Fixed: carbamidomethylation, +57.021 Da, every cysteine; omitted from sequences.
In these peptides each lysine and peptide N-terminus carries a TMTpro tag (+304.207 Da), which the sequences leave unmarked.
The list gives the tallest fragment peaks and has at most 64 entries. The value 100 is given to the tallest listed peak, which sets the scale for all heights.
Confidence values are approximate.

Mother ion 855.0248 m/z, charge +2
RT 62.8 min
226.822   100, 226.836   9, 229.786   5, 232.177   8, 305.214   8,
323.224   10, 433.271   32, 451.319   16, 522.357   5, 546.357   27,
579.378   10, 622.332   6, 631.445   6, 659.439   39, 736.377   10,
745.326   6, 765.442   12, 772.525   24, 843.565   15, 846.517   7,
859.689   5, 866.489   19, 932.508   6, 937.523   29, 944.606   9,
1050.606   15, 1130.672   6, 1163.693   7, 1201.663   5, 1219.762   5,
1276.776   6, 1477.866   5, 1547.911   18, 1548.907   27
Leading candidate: QIIIATGEGAK
How sure: high
PTMs: only the fixed ones; Mass error: -1.7 ppm; Share of listed intensity explained: 57%; Backbone bonds with an ion: 9 of 10; Order not shown by the fragments: G7-E8
Ions assigned:
  659.439 b3
  433.271 b1
  937.523 y7
  546.357 b2
  772.525 b4
  866.489 y6
  451.319 y1
  1050.606 y8
  843.565 b5
  765.442 y5
  579.378 y3
  944.606 b6
  305.214 intact tag
  846.517 precursor-NH3²⁺
  1163.693 y9
  1130.672 b8
  631.445 a3
  1276.776 y10
  522.357 y2

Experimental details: Protease used: trypsin. MS instrument: Orbitrap Fusion Lumos.